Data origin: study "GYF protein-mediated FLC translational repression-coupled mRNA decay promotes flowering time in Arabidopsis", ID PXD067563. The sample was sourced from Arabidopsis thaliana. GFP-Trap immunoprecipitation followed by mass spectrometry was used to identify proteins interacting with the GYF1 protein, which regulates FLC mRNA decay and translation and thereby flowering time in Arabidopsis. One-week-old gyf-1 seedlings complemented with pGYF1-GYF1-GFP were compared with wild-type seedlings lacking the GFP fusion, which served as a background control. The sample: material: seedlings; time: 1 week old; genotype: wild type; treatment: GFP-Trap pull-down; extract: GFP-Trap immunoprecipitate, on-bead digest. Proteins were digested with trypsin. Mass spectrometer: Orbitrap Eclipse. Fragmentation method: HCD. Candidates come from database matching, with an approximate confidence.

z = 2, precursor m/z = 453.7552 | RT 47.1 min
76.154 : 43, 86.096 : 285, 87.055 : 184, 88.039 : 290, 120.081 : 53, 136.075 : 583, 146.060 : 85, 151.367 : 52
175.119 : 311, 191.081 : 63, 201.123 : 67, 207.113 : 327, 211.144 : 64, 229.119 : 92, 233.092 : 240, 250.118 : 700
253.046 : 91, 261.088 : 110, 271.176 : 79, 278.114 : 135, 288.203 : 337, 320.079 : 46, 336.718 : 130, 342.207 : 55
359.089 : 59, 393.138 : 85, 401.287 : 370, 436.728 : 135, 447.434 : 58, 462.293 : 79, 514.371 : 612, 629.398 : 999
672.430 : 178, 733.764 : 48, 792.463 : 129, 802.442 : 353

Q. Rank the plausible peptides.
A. NYDLLLR
Reliability: 99%

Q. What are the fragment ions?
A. 86.096: L/I immonium, 87.055: a1, 88.039: D immonium, 136.075: Y immonium, 175.119: y1, 201.123: internal DL-CO, 229.119: internal DL, 250.118: a2, 261.088: b2-NH3, 271.176: y2-NH3, 278.114: b2, 288.203: y2, 393.138: b3, 401.287: y3, 514.371: y4, 629.398: y5, 792.463: y6

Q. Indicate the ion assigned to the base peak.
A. m/z 629.398: y5, the last 5 residues (DLLLR), charge 1+.

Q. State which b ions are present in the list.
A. b2 and b3.

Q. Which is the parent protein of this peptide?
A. Arogenate dehydratase 3, chloroplastic (ADT3, Q9ZUY3), residues 182 to 188 (shared; other genes: 17).